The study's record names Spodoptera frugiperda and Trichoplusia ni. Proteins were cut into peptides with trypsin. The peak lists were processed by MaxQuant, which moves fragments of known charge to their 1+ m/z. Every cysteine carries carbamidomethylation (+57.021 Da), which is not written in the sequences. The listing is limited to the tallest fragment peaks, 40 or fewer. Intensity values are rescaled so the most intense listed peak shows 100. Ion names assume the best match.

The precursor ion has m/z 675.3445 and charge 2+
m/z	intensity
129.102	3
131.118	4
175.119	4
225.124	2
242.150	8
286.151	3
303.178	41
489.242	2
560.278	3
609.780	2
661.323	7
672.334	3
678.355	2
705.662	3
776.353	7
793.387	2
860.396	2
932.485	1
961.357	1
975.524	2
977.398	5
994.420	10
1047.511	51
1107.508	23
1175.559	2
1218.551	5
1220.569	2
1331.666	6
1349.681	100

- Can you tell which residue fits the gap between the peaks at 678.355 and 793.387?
  The interval measures 115.032 and matches aspartate (D), residue mass 115.027.

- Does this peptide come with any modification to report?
  No.

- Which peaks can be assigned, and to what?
  precursor 1349.681
b9 1047.511
y2 303.178
y6-17 776.353
y5-17 661.323
y1 175.119
b6 672.334
y2-17 286.151
y5 678.355
y6 793.387
b10 1175.559
b8 932.485

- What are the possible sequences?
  {"ISAERDFIDQR": "99%"}

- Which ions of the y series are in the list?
  y1, y2, y5 and y6.